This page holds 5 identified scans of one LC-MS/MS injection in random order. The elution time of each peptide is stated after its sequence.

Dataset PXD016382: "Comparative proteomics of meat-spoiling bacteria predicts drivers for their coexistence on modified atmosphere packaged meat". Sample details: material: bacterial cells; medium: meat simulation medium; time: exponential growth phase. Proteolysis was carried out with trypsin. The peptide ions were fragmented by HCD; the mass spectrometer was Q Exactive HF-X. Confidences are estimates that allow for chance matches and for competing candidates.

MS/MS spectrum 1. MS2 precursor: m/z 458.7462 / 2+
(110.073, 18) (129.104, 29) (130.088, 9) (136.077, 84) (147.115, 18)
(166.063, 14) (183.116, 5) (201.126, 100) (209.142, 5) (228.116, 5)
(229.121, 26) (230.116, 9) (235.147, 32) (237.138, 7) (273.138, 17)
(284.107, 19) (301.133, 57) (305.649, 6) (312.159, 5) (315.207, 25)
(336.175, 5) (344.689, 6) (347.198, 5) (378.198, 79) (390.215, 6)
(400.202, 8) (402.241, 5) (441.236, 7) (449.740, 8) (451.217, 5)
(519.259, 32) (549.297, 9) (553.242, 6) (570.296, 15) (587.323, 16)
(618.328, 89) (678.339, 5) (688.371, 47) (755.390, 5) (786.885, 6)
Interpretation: DLTQGSPAK - confident, 99%
Peaks accounted for:
129.104 → y1-H2O+
130.088 → y1-NH3+
147.115 → y1+
201.126 → a2+
229.121 → b2+
312.159 → b3-H2O+
315.207 → y3+
336.175 → y7-NH3++
344.689 → y7++
402.241 → y4+
449.740 → precursor-H2O++
570.296 → y6-NH3+
587.323 → y6+
688.371 → y7+
RT (min): 25.8

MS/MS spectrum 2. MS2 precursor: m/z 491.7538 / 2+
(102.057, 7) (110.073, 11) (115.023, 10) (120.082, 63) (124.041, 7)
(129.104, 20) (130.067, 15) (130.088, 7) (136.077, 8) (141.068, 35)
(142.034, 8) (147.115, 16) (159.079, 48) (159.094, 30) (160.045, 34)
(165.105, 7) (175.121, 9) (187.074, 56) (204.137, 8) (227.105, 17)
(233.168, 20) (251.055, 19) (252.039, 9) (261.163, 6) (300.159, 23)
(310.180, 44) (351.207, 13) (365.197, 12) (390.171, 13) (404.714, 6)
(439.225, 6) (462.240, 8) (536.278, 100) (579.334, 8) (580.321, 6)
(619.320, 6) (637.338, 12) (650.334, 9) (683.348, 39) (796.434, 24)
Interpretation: GELFPEYK - confident, 99%
Peaks accounted for:
102.057 → imm(E)
120.082 → imm(F)
129.104 → y1-H2O+
130.088 → y1-NH3+
136.077 → imm(Y)
147.115 → y1+
159.079 → a2+
187.074 → b2+
227.105 → int(PE)
233.168 → int(LF-CO)
261.163 → int(LF)
300.159 → b3+
310.180 → y2+
390.171 → int(PEY)
439.225 → y3+
536.278 → y4+
683.348 → y5+
796.434 → y6+
Probably co-isolated: INHLGDWGTQFGK (3+, m/z 491.59): y2+ 204.137, y3+ 351.207, b3+ 365.197, y6+ 637.338, b6+ 650.334
RT (min): 44.9

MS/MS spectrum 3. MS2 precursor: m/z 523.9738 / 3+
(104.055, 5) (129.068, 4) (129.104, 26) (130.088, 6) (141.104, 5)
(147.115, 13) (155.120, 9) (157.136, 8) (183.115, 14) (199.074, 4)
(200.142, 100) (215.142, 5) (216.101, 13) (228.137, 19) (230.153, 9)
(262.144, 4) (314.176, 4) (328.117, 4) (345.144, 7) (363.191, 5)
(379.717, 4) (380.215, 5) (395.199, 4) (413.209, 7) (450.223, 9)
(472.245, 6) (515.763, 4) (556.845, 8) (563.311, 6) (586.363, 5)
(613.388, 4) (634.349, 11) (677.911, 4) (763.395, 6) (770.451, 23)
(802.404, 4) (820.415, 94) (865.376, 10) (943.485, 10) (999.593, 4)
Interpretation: TNEIITKPSPTLQK - confident, 99%
Peaks accounted for:
129.104 → y1-H2O+
130.088 → y1-NH3+
147.115 → y1+
199.074 → b2-NH3+
216.101 → b2+
328.117 → b3-NH3+
345.144 → b3+
556.845 → y10++
586.363 → y5+
613.388 → y11++
677.911 → y12++
770.451 → y7+
999.593 → y9+
Probably co-isolated: NIGEALSSEK (2+, m/z 524.28): b2+ 228.137, y3+ 363.191, y4+ 450.223, y5+ 563.311, y6+ 634.349, y7+ 763.395, y8+ 820.415
RT (min): 35.2

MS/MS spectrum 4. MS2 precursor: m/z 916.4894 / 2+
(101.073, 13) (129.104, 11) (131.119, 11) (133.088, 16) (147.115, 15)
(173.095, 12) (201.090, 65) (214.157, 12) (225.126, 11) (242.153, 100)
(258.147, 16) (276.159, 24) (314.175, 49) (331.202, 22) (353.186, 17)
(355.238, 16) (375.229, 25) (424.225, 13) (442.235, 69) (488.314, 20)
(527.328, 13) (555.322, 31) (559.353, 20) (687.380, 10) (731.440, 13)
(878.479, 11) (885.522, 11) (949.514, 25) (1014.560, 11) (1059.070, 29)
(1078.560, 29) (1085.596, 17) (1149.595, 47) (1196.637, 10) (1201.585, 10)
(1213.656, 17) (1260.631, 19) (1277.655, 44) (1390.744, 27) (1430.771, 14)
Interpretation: AELQIQAEAM(ox)TAALVEK - confident, 99%
Peaks accounted for:
101.073 → imm(Q)
129.104 → y1-H2O+
147.115 → y1+
173.095 → a2+
201.090 → b2+
214.157 → int(LQ-CO)
242.153 → int(LQ)
258.147 → y2-H2O+
276.159 → y2+
314.175 → b3+
355.238 → int(LQI)
375.229 → y3+
424.225 → b4-H2O+
442.235 → b4+
488.314 → y4+
527.328 → a5+
555.322 → b5+
559.353 → y5+
731.440 → y7+
878.479 → y8+
949.514 → y9+
1014.560 → y10-CH4SO+
1078.560 → y10+
1085.596 → y11-CH4SO+
1149.595 → y11+
1213.656 → y12-CH4SO+
1260.631 → y12-NH3+
1277.655 → y12+
1390.744 → y13+
RT (min): 50.9

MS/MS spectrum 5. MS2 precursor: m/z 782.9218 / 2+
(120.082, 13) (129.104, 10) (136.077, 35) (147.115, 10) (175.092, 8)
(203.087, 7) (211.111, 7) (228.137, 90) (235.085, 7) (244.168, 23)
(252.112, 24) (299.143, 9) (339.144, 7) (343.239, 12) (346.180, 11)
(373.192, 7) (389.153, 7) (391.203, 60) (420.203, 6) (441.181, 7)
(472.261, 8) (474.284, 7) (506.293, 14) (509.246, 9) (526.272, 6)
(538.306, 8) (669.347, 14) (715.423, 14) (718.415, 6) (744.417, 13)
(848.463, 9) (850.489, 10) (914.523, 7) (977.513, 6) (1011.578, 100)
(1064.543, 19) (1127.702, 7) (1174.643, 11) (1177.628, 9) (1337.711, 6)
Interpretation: INYYPGIAAQMPVK - confident, 98%
Peaks accounted for:
129.104 → y1-H2O+
136.077 → imm(Y)
147.115 → y1+
211.111 → b2-NH3+
228.137 → b2+
343.239 → y3+
373.192 → b3-H2O+
391.203 → b3+
441.181 → int(NYY)
474.284 → y4+
506.293 → y10++
538.306 → int(PGIAAQ)
744.417 → y7+
914.523 → y9+
1011.578 → y10+
1174.643 → y11+
1337.711 → y12+
Probably co-isolated: MAGELSEGMILSAEK (2+, m/z 783.39): b2+ 203.087, b4+ 389.153, y8+ 848.463, y9+ 977.513, y10+ 1064.543, y11+ 1177.628
RT (min): 50.8